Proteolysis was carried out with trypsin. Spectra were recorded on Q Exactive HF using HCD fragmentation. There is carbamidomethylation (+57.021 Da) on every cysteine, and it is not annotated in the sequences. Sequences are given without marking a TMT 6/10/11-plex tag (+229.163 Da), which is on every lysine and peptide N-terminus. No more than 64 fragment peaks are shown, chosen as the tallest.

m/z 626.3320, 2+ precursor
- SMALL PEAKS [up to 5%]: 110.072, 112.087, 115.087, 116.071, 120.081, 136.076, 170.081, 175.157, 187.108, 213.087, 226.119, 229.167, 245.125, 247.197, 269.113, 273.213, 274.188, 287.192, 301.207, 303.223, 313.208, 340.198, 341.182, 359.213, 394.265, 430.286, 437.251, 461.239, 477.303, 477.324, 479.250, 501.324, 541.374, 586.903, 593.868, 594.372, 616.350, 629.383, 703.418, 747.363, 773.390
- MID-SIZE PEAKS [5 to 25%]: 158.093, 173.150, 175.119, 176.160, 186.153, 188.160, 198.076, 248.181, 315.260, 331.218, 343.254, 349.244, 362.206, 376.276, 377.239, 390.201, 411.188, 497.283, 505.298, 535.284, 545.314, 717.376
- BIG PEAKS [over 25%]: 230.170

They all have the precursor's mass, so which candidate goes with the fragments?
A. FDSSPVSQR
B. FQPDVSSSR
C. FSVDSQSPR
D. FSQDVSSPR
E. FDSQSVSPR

Answer: B
Matched b and y ions per candidate: 2 for A, 6 for B, 2 for C, 3 for D and 3 for E.

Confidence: 95%
Fragment matches:
- y1, 175.119
- y5, 535.284
- y7, 747.363
- b1, 377.239
- b2, 505.298
- b4, 717.376
- y1-NH3, 158.093
- y2-NH3, 245.125
- a1, 349.244
- a2, 477.303
- imm(R-NH3), 112.087
- imm(F), 120.081
- intact tag, 230.170